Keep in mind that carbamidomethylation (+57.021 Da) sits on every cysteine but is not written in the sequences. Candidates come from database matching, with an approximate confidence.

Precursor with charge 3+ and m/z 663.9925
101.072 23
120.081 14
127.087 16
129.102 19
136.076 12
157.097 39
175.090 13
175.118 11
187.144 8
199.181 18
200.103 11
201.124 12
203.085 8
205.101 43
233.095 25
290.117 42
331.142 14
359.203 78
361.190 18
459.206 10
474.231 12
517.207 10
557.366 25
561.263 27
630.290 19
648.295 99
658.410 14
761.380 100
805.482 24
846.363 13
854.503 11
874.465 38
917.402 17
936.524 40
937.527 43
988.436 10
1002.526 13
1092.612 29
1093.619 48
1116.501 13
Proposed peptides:
1. AMQADISQ[Deamidated]AAQILSSDPSR - 99%
PTMs: deamidation on Q8
Elemental formula: C81H136N24O32S
Precursor error: +4.2 ppm
Matched intensity: 52%
Organism: Homo sapiens
Peak identities: y1 +R 175.12; y3 +PS 359.20; y4 +D 474.23; y5 +S 561.26; y6 +S 648.30; y7 +L 761.38; y8 +I 874.47; y9 +Q 1002.53; b2 +AM 203.09; b3 +Q 331.14; b5 +AD 517.21; b6 +I 630.29; b8 +SQ[Deamidated] 846.36; b9 +A 917.40; b10 +A 988.44; b11 +Q 1116.50; a2 175.09; internal QA 200.10; internal IS 201.12; immonium Q 101.07

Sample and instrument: The biological material was derived from Homo sapiens. Sample details: strain: HCC1143; material: cells; extract: HLA class I bound peptides (immunoprecipitation); method: Q Exactive. Precursors were fragmented using HCD.